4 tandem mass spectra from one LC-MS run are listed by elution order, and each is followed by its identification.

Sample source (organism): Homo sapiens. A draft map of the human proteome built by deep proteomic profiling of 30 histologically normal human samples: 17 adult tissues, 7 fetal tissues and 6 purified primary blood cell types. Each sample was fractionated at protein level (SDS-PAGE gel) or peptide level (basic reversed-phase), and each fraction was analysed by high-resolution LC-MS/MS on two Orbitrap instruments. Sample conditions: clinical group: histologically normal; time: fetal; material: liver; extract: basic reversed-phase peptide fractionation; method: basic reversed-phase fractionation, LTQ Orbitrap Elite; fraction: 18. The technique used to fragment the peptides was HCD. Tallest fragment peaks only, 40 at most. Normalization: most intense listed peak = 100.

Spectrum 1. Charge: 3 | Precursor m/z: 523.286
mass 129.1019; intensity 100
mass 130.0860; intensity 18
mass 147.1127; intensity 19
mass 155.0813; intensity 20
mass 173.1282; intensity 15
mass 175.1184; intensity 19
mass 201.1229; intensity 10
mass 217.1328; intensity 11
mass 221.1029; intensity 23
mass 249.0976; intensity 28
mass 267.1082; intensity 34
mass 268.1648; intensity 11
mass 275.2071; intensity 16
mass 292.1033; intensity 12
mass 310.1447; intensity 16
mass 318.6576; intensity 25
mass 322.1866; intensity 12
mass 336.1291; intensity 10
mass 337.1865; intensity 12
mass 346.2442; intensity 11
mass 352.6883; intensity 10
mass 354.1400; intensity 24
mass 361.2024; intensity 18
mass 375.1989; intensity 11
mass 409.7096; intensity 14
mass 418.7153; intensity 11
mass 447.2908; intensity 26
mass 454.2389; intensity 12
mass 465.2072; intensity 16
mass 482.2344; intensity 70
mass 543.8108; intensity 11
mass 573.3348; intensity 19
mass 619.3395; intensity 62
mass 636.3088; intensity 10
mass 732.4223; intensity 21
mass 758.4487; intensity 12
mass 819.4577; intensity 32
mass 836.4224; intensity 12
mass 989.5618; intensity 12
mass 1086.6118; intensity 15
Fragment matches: y(1) +K 147.1127, y(2) +K 275.2071, y(3) +A 346.2442, y(4) +T 447.2908, y(6) +GD 619.3395, y(7) +I 732.4223, y(8) +S 819.4577, y(10) +GL 989.5618, y(11) +P 1086.6118, y(11)^2+ 543.8108, b(4) 482.2344, b(6) +PG 636.3088, b(6)^2+ 318.6576, b(7)^2+ +L 375.1989, b(8) +S 836.4224, b(8)^2+ 418.7153, y(1)-H2O 129.1019, y(1)-NH3 130.0860, b(4)-NH3 465.2072, b(6)-NH3^2+ 310.1447, b(8)-H2O^2+ 409.7096, a(4) 454.2389, PG internal 155.0813, LS-CO internal 173.1282, LS internal 201.1229, EH-H2O internal 249.0976, EH internal 267.1082, PGL internal 268.1648, SEH-H2O internal 336.1291, SEH internal 354.1400
Putative peptide: KSEHPGLSIGDTAKK (confident, 99%)

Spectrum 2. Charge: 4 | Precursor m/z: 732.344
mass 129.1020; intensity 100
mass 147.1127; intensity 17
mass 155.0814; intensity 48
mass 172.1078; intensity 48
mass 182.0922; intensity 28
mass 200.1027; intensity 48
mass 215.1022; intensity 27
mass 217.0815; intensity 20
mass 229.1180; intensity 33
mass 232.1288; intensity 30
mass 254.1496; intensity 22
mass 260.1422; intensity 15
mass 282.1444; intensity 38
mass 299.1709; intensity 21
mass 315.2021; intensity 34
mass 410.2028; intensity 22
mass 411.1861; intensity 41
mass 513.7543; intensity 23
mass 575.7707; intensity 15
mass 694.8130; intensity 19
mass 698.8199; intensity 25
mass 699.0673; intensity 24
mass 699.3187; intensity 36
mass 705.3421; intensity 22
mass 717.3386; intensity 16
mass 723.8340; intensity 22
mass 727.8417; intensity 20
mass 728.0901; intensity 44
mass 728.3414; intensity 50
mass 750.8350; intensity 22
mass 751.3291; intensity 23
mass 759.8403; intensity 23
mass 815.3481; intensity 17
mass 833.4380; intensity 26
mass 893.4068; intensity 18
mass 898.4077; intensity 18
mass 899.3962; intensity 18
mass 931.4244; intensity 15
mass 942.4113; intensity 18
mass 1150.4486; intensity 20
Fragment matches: y(2) +NV 232.1288, y(6) 705.3421, y(7) +K 833.4380, y(16)^2+ 898.4077, b(2) +QA 200.1027, b(3) +V 299.1709, b(13)^2+ 759.8403, y(2)-NH3 215.1022, b(2)-H2O 182.0922, b(3)-NH3 282.1444, b(4)-H2O 410.2028, b(4)-NH3 411.1861, b(8)-NH3 899.3962, b(9)-H2O^2+ 513.7543, b(13)-H2O^2+ 750.8350, b(13)-NH3^2+ 751.3291, b(14)-NH3^2+ 815.3481, a(2) 172.1078, precursor-H2O^4+ 727.8417, precursor-NH3^4+ 728.0901, SE internal 217.0815, VE internal 229.1180, MK internal 260.1422, SVK internal 315.2021, precursor-NH3^4+ 13C 728.3414
Putative peptide: QAVEMKNDKSEEEQSSSSVKKDETNV (probable, 90%)

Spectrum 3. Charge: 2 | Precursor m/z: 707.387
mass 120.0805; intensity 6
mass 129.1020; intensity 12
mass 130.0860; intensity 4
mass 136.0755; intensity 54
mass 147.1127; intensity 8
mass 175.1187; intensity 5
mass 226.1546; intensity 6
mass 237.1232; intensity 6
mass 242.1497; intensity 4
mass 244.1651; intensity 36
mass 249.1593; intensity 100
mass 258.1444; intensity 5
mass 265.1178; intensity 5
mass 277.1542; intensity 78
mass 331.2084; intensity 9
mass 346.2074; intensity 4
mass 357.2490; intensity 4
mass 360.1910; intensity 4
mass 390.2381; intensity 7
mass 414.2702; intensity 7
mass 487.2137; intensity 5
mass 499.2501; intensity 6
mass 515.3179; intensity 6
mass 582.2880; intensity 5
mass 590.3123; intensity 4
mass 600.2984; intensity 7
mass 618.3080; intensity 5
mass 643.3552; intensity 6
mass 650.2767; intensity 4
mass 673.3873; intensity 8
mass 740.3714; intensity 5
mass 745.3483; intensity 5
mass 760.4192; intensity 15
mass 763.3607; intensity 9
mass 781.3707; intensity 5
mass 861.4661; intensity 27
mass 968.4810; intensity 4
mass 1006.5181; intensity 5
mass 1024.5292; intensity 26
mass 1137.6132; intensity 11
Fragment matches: y(1) +K 147.1127, y(2) +P 244.1651, y(3) +L 357.2490, y(4) +G 414.2702, y(5) +T 515.3179, y(7) +GT 673.3873, y(8) +S 760.4192, y(9) +T 861.4661, y(10) +Y 1024.5292, y(11) +L 1137.6132, b(2) +YI 277.1542, b(3) +L 390.2381, y(1)-H2O 129.1020, y(1)-NH3 130.0860, y(2)-H2O 226.1546, y(10)-H2O 1006.5181, a(2) 249.1593, YT-CO internal 237.1232, YT internal 265.1178, imm. Y 136.0755
Putative peptide: YILYTSGTTGLPK (confident, 99%)

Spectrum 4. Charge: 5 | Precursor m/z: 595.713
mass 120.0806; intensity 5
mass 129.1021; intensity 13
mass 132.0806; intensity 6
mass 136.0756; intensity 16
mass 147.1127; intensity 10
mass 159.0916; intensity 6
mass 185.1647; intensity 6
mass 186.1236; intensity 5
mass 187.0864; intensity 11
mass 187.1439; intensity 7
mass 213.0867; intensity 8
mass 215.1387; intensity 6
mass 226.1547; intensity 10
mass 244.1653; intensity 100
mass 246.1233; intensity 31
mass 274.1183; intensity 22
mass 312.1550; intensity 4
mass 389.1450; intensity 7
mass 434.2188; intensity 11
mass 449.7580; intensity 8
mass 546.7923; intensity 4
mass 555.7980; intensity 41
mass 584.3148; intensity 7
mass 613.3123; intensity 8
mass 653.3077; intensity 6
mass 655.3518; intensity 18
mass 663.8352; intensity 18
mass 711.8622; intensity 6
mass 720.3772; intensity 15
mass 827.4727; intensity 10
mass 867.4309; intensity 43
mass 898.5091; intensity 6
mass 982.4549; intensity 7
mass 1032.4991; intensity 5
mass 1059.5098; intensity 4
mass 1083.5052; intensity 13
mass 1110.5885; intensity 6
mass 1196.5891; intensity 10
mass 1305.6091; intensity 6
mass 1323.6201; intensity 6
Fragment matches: y(1) +K 147.1127, y(2) +P 244.1653, y(7) 827.4727, y(8) +A 898.5091, y(8)^2+ 449.7580, y(10) +PD 1110.5885, y(10)^2+ 555.7980, y(11)^2+ +D 613.3123, y(12)^2+ +T 663.8352, y(13)^2+ +L 720.3772, b(2) +SW 274.1183, b(3) +D 389.1450, b(10) 1059.5098, b(12) +YT 1323.6201, y(1)-H2O 129.1021, y(2)-H2O 226.1547, y(10)-H2O^2+ 546.7923, y(13)-NH3^2+ 711.8622, b(12)-H2O 1305.6091, b(12)-H2O^2+ 653.3077, a(2) 246.1233, GK internal 186.1236, TL-CO internal 187.1439, DP internal 213.0867, TL internal 215.1387, PSRKD internal 584.3148, imm. Y 136.0756, imm. W 159.0916
Putative peptide: SWDGLDSGKLYTLVLTDPDAPSRKDPK (probable, 90%)